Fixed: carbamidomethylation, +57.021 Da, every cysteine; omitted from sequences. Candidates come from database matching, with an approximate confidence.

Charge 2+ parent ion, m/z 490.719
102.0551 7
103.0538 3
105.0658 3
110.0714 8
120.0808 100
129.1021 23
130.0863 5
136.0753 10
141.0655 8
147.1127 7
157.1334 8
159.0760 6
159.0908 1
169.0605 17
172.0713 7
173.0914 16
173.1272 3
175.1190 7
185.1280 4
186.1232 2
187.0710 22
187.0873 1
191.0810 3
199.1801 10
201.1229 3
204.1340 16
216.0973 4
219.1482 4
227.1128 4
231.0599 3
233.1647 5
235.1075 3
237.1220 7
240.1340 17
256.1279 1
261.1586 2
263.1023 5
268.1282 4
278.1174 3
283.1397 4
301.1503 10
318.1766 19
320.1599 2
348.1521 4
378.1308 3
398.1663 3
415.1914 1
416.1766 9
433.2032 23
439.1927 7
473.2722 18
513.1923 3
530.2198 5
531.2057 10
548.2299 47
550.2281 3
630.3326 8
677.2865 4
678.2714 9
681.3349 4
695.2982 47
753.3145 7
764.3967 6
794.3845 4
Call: EGVFDDNGK (0.99)
Chemical formula: C41H61N11O17; Matched intensity: 67%; Cleavages seen: 7 of 8; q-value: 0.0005; Neutral mass: 979.423 Da
Annotated peaks: 147.1127 y1, 204.1340 y2, 318.1766 y3, 695.2982 y6, 348.1521 y6^2+, 187.0710 b2, 433.2032 b4, 548.2299 b5, 129.1021 y1-H2O, 130.0863 y1-NH3, 186.1232 y2-H2O, 301.1503 y3-NH3, 415.1914 y4-H2O, 416.1766 y4-NH3, 531.2057 y5-NH3, 677.2865 y6-H2O, 678.2714 y6-NH3, 169.0605 b2-H2O, 268.1282 b3-H2O, 530.2198 b5-H2O, 102.0551 a1, 159.0760 a2, 172.0713 internal-NG, 231.0599 internal-DD, 235.1075 internal-FD-CO, 263.1023 internal-FD, 378.1308 internal-FDD, 120.0808 Imm-F

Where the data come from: Protease for the digest: trypsin. MS used: Q Exactive.